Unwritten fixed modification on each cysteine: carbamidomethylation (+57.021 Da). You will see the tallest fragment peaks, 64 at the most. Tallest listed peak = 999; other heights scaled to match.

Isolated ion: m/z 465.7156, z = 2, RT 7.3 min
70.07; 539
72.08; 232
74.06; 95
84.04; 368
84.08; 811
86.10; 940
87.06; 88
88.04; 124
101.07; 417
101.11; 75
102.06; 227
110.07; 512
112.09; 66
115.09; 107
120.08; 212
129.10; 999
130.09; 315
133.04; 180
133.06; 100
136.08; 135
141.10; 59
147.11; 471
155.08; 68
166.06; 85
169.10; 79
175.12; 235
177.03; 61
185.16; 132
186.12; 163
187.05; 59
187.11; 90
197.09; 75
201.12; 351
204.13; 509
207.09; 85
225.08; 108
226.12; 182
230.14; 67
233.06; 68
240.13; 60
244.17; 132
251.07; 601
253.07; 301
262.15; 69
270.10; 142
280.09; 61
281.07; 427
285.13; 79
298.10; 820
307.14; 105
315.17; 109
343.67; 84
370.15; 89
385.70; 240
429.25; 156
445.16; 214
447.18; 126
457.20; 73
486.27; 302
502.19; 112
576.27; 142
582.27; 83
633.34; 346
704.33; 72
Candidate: CHFGPQGK, confident
Error: -1.2 ppm; Bonds covered: 6 of 7; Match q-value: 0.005; Measured neutral mass: 929.417 Da; Stretches of unproven order: P5-Q6
Matched peaks: 129.10 -> y1-H2O; 298.10 -> b2; 84.08 -> imm. K-NH3; 70.07 -> imm. P; 110.07 -> imm. H; 204.13 -> y2; 147.11 -> y1; 101.07 -> imm. Q; 84.04 -> imm. Q-NH3; 633.34 -> y6; 130.09 -> y1-NH3; 486.27 -> y5; 385.70 -> y7^2+; 445.16 -> b3; 120.08 -> imm. F; 133.04 -> a1; 186.12 -> y2-H2O; 429.25 -> y4; 270.10 -> a2; 502.19 -> b4; 315.17 -> y3-NH3; 187.11 -> y2-NH3; 101.11 -> imm. K; 457.20 -> precursor-NH3^2+; 280.09 -> b2-H2O

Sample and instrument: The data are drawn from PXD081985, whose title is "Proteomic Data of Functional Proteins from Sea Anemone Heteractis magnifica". Sample details: organism: Heteractis magnifica; material: tentacle tissue. Protein digestion was performed with trypsin. Data were collected with HCD fragmentation on Q Exactive.